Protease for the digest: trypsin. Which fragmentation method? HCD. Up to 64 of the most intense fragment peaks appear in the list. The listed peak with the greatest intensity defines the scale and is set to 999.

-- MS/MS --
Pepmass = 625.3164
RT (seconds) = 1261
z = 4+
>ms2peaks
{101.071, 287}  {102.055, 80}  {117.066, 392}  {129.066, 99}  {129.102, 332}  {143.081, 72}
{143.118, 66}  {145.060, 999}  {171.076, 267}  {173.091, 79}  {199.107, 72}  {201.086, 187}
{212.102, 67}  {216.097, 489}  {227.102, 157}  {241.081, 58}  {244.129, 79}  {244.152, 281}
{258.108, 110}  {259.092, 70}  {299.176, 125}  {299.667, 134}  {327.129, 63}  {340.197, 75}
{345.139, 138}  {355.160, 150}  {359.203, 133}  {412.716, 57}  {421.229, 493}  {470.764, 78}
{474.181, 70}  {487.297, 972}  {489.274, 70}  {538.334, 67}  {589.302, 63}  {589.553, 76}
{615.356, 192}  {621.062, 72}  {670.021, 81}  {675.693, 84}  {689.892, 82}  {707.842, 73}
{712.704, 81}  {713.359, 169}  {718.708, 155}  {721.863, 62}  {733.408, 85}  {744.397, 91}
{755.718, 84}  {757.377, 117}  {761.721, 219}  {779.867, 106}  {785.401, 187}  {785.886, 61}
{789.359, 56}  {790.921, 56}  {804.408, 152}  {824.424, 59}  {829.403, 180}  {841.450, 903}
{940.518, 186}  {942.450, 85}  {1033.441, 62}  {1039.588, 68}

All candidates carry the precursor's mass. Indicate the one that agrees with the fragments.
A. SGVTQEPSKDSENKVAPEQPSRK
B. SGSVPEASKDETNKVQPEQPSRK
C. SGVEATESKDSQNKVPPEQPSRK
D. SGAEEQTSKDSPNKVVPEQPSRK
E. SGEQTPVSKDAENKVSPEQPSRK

The answer is D. In terms of matched b and y ions, the counts are 13 for A, 11 for B, 12 for C, 26 for D and 12 for E.

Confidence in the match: confident, 99%
Assignments: 101.071 is Imm-Q, 102.055 is Imm-E, 117.066 is a2, 129.066 is internal GA, 129.102 is y1-H2O, 145.060 is b2, 173.091 is internal AE-CO, 199.107 is internal PE-CO, 201.086 is internal AE, 212.102 is internal PN, 216.097 is b3, 227.102 is internal PE, 241.081 is internal EE-H2O, 244.129 is internal KD, 244.152 is y4(2+), 258.108 is internal EQ, 259.092 is internal EE, 299.176 is y5-H2O(2+), 299.667 is y5-NH3(2+), 327.129 is b4-H2O, 340.197 is internal PNK, 345.139 is b4, 355.160 is internal PEQ, 412.716 is y7-NH3(2+), 421.229 is y7(2+), 470.764 is y8(2+), 474.181 is b5, 487.297 is y4, 489.274 is y13(3+), 538.334 is internal PNKVV, 589.302 is y21(4+), 589.553 is y21(4+) 13C, 615.356 is y5, 621.062 is parent-NH3(4+), 675.693 is y18(3+), 689.892 is y12(2+), 718.708 is y19(3+), 733.408 is y13(2+), 744.397 is y6, 761.721 is y20(3+), 779.867 is b15(2+), 785.401 is y21(3+), 790.921 is y14(2+), 804.408 is y22(3+), 824.424 is y7-NH3, 829.403 is b16(2+), 841.450 is y7, 940.518 is y8, 942.450 is b18(2+), 1033.441 is b10, 1039.588 is y9